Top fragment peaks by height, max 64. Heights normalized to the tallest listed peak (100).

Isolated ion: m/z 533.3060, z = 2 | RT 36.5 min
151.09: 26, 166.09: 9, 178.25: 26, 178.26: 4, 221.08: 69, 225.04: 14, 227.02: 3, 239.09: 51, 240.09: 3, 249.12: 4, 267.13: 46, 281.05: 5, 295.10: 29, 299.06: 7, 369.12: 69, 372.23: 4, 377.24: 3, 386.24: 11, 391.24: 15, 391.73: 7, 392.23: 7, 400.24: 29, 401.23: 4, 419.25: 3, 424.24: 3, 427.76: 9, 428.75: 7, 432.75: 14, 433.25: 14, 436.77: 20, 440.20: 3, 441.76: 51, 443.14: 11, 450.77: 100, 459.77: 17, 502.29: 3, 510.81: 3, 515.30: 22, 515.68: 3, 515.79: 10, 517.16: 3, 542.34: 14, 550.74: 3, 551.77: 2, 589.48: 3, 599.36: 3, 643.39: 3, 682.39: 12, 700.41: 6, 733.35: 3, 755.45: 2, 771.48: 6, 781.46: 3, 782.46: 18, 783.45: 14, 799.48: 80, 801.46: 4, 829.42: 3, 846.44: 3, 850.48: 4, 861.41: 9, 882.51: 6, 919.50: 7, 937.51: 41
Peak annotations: 166.09: y1; 267.13: y2; 850.48: y8; 937.51: y9; 372.23: b3; 542.34: b5; 599.36: b6; 700.41: b7; 799.48: b8; 400.24: b8^2; 450.77: b9^2; 249.12: y2-H2O; 919.50: y9-H2O; 682.39: b7-H2O; 781.46: b8-H2O; 782.46: b8-NH3; 391.24: b8-H2O^2; 391.73: b8-NH3^2; 882.51: b9-H2O; 441.76: b9-H2O^2; 771.48: a8
Matches:
* KSRGIGTVTF | 99%
Calculated mass: 1064.5978 Da; Error: -0.4 ppm; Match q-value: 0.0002; Source protein: Heterogeneous nuclear ribonucleoprotein M (HNRNPM, P52272); Location: 242-251; Organism: Homo sapiens; Measured neutral mass: 1064.597 Da; Stretches of unproven order: G4-I5

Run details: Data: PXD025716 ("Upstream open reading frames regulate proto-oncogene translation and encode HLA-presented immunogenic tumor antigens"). The sample comes from Homo sapiens. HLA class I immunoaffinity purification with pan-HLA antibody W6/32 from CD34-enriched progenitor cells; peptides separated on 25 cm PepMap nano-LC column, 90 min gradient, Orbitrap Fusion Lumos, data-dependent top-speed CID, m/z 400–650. Sample conditions: material: CD34-enriched hematopoietic progenitor cells from mobilized blood; clinical group: benign (no hematological malignancy); extract: HLA class I peptides (W6/32 immunoaffinity); method: nano-LC-MS/MS, Orbitrap Fusion Lumos, CID, positive. Digestion enzyme: none used. Which fragmentation method? CID.